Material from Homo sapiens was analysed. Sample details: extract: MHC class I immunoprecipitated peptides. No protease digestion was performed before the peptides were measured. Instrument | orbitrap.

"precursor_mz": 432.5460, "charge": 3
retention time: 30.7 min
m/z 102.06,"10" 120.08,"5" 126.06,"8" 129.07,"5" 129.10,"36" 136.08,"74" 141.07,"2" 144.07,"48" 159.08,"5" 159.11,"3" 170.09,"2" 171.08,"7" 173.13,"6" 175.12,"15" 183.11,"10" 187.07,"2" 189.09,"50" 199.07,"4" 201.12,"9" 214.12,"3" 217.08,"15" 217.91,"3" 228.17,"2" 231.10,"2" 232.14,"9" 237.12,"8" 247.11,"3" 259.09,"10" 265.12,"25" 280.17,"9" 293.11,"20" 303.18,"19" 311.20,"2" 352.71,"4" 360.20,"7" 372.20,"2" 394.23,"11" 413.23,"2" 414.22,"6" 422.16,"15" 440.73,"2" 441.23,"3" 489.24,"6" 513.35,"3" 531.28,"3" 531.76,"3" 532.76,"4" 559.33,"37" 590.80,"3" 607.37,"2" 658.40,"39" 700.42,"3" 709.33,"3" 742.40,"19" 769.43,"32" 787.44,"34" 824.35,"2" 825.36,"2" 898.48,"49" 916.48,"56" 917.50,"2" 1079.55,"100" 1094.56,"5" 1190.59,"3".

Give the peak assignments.
m/z 175.12: y1+
m/z 232.14: y2+
m/z 303.18: y3+
m/z 559.33: y5+
m/z 280.17: y5++
m/z 658.40: y6+
m/z 787.44: y7+
m/z 394.23: y7++
m/z 916.48: y8+
m/z 1079.55: y9+
m/z 590.80: y10++
m/z 217.08: b2+
m/z 413.23: y4-H2O+
m/z 769.43: y7-H2O+
m/z 898.48: y8-H2O+
m/z 531.28: y9-H2O++
m/z 531.76: y9-NH3++
m/z 199.07: b2-H2O+
m/z 189.09: a2+
m/z 129.07: internal AG
m/z 228.17: internal VK
m/z 231.10: internal EE-CO
m/z 237.12: internal TY-CO
m/z 247.11: internal TY-H2O
m/z 259.09: internal EE
m/z 265.12: internal TY
m/z 293.11: internal YE
m/z 422.16: internal YEE
m/z 102.06: E immonium
m/z 136.08: Y immonium

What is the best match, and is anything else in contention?
DTYEEVKQAGR
Conf.: 99%

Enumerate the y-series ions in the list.
y1, y2, y3, y5, y6, y7, y8, y9 and y10.

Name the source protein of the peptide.
Ethanolamine-phosphate cytidylyltransferase (PCYT2, Q99447), residues 124 to 134.

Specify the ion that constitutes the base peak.
The signal at m/z 1079.55 corresponds to y9+, namely the last 9 residues (YEEVKQAGR), charge 1+.